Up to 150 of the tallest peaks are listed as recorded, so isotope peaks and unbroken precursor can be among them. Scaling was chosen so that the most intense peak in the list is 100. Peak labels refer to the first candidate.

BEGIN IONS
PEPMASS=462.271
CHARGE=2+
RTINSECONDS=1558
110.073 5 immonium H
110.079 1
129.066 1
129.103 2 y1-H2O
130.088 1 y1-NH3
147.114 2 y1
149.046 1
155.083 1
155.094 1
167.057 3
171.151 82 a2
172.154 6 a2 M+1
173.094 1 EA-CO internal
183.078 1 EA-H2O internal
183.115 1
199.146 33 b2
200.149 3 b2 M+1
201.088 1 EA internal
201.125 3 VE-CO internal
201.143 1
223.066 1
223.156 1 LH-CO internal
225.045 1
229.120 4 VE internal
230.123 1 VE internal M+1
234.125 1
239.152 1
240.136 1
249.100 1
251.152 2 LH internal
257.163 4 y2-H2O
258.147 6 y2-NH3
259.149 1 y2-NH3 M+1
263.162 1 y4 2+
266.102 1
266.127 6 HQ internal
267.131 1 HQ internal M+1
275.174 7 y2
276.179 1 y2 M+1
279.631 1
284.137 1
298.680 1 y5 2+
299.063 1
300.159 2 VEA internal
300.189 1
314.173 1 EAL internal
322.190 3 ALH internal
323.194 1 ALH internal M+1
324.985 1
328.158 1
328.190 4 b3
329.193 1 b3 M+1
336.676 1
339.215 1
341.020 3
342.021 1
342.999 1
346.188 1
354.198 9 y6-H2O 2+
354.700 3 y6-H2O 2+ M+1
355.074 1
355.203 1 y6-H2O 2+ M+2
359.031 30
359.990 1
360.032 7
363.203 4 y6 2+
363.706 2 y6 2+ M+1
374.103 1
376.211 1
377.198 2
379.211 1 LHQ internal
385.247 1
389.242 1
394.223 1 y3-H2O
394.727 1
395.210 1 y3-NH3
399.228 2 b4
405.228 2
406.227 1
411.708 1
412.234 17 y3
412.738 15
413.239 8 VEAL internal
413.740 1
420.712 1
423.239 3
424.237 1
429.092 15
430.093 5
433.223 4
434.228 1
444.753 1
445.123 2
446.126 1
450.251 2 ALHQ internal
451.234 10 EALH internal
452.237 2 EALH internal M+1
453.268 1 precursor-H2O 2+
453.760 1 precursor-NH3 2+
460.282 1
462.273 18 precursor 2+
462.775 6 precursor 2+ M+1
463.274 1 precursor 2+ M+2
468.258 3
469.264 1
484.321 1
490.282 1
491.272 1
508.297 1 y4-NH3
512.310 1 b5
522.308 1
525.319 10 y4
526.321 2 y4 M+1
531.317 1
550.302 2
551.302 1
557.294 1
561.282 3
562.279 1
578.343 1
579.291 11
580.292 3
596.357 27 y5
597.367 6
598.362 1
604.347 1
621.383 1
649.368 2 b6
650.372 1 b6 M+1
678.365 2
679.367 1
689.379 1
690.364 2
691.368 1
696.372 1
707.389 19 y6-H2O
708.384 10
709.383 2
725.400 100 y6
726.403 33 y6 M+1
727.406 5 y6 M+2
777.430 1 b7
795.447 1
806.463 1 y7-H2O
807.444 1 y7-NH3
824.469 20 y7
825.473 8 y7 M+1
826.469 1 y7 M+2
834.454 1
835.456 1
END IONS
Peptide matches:
1. VVEALHQK, 0.99
Modified residues: none | Theoretical neutral mass: 922.5236 Da | Share of listed intensity explained: 75% | Bonds covered: 7 of 7 | Protein: Serine/threonine-protein kinase 40 (STK40, Q8N2I9) | Measured neutral mass: 922.527 Da | Residues whose order the peaks leave open: none

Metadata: Sample from Homo sapiens. Protein digestion was performed with trypsin. The experiment used HCD for fragmentation.